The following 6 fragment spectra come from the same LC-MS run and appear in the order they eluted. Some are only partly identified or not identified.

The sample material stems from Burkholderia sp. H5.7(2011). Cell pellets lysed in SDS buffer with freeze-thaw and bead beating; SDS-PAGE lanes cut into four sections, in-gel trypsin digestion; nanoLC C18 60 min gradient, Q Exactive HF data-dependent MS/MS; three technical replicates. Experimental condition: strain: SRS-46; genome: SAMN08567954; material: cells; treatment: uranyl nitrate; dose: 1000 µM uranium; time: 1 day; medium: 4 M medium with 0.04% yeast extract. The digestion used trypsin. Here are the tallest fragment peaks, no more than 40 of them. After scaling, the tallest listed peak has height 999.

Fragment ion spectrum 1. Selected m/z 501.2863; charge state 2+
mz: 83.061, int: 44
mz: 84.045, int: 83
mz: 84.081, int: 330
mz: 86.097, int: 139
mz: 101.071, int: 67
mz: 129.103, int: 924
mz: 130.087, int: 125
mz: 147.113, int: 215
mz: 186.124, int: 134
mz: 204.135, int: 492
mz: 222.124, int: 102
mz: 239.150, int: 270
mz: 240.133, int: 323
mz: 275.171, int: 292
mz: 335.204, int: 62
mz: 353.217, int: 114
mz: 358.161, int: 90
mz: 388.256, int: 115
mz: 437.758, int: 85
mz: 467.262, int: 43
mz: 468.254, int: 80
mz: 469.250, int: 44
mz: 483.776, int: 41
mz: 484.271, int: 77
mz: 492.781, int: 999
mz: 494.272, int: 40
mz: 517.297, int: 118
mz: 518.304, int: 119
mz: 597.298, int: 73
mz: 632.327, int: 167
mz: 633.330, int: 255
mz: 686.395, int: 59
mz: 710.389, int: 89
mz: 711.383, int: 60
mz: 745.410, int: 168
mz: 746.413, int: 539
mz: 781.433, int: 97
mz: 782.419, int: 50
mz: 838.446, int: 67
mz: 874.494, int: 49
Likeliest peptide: none found

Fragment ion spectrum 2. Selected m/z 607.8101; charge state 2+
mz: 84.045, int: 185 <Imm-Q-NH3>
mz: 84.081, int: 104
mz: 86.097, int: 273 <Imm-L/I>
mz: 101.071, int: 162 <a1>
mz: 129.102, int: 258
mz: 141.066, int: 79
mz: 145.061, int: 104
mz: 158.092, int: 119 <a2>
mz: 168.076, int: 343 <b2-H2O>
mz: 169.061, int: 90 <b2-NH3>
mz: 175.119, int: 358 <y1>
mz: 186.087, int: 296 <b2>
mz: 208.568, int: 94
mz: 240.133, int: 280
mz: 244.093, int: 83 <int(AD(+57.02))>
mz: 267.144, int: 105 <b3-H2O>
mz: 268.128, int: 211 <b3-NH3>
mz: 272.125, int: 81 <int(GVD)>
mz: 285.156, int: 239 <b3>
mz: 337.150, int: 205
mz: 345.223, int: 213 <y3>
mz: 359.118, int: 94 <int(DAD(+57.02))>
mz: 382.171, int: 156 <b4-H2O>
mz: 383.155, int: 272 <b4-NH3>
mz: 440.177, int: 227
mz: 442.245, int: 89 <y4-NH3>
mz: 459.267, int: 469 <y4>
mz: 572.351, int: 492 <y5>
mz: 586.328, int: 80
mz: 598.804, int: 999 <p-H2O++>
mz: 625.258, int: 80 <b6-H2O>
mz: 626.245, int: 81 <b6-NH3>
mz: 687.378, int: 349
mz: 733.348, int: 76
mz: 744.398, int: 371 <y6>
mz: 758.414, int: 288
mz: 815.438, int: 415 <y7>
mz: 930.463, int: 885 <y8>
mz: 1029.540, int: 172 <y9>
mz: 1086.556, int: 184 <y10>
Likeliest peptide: QGVDAD(+57.02)INGLR
Estimated confidence: 0.70

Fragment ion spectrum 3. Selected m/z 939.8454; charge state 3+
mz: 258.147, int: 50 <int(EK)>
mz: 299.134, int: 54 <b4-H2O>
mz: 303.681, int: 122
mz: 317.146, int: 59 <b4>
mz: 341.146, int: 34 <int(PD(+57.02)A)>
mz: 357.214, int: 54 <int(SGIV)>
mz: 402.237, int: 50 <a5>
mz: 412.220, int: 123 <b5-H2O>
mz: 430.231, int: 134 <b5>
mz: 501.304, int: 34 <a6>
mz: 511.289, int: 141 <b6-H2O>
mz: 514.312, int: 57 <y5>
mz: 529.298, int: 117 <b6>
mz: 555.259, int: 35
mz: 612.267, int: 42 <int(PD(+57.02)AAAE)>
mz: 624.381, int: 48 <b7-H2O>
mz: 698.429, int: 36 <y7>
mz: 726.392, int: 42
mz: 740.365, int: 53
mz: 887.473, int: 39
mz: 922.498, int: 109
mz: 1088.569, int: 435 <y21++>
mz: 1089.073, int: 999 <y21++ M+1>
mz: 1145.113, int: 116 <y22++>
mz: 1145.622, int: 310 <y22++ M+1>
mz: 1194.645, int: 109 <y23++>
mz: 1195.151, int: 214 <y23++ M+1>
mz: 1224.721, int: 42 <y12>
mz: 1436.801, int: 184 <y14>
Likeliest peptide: TASGIVIPD(+57.02)AAAEKPDQGEVLAIGPGKR
Estimated confidence: 0.15
Competing matches: TASGIVIPDAAAE(+57.02)KPDQGEVLAIGPGKR (confidence 0.15)

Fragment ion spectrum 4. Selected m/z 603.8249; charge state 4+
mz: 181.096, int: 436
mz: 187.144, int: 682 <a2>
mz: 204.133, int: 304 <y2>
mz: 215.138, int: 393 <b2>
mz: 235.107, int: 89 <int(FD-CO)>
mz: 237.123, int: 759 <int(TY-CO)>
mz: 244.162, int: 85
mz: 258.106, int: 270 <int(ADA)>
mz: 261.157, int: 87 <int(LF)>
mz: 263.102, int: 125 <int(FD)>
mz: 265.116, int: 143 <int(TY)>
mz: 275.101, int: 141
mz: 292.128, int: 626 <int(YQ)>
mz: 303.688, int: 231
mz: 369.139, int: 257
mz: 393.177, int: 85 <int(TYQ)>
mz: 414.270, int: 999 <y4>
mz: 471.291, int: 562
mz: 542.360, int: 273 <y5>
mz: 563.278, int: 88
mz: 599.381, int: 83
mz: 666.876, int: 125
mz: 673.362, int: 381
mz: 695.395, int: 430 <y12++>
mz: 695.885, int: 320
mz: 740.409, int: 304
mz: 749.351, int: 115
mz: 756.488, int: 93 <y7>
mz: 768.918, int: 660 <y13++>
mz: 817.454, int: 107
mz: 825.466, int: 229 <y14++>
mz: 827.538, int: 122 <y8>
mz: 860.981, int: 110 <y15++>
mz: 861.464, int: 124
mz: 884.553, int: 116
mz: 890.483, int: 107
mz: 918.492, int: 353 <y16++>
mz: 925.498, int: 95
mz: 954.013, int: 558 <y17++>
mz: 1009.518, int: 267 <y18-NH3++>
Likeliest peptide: ITYQADALFD(+57.02)FDKATLKPLGK
Estimated confidence: 0.30
Competing matches: ITYQADALFDFD(+57.02)KATLKPLGK (confidence 0.25); ITYQADALFDFDK(+57.02)ATLKPLGK (confidence 0.10); ITYQAD(+57.02)ALFDFDKATLKPLGK (confidence 0.05)

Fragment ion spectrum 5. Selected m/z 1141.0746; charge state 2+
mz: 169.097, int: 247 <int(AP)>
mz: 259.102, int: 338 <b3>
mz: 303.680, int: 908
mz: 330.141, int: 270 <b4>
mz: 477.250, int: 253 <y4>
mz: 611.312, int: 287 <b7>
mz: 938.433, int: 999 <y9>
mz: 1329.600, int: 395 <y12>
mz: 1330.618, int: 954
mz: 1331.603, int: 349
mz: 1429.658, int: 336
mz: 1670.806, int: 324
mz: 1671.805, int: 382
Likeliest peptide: SGNAPAILQVYEVGTATMMQAK isolated at M+1
Estimated confidence: 0.70
Competing matches: SGNAPAILQ(+0.98)VYEVGTATMMQAK (confidence 0.20)

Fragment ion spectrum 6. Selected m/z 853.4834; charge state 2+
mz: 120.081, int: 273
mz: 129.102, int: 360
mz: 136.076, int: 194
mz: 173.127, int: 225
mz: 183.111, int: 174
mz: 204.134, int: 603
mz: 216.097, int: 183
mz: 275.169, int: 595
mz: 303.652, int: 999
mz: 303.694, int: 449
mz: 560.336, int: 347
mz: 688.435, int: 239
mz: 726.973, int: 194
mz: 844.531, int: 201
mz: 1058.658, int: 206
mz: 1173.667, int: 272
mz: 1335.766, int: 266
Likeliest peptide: no peptide assigned